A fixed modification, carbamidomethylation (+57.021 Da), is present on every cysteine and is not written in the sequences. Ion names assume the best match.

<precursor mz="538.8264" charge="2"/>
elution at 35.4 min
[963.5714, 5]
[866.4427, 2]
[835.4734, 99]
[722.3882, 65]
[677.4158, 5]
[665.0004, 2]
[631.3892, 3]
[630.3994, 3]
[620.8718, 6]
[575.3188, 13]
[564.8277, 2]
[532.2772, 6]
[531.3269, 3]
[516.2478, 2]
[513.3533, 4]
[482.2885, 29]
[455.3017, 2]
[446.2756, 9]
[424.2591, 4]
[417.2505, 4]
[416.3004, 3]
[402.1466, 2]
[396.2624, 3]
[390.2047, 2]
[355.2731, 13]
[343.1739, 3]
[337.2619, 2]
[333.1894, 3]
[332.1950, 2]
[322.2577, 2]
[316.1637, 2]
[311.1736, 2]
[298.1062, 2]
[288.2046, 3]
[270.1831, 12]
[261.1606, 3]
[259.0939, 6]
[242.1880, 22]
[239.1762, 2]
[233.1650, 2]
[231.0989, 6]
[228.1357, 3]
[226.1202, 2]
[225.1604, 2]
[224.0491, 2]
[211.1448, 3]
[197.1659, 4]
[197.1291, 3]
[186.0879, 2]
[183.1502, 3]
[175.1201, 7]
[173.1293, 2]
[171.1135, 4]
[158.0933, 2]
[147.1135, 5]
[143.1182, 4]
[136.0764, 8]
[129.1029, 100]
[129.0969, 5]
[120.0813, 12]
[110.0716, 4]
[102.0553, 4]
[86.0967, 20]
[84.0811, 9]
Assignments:
imm(K-NH3): 84.0811
imm(L/I): 86.0967
imm(E): 102.0553
imm(F): 120.0813
y1-NH3+: 158.0933
y1+: 175.1201
b2-NH3+: 225.1604
int IF-CO: 233.1650
b2+: 242.1880
int IF: 261.1606
y3-NH3+: 316.1637
y3+: 333.1894
b3-H2O+: 337.2619
b3+: 355.2731
int IFE: 390.2047
y4+: 446.2756
y8++: 482.2885
y5+: 575.3188
b5+: 631.3892
y6+: 722.3882
y7+: 835.4734
y8+: 963.5714
Proposed sequence: IKIFEITGR
Confidence: 99%
Other candidates: none
Molecular formula: C50H85N13O13
Precursor error: -0.7 ppm
Explained intensity: 57%
Bonds covered: 7 of 8
Neutral mass: 1075.638 Da

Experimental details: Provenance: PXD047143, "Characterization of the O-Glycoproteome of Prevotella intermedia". The sample was sourced from Prevotella intermedia ATCC 25611 = DSM 20706. Sample conditions: strain: ATCC 25611. Enzyme used for proteolysis: trypsin. Mass spectrometer used: Orbitrap Fusion Lumos.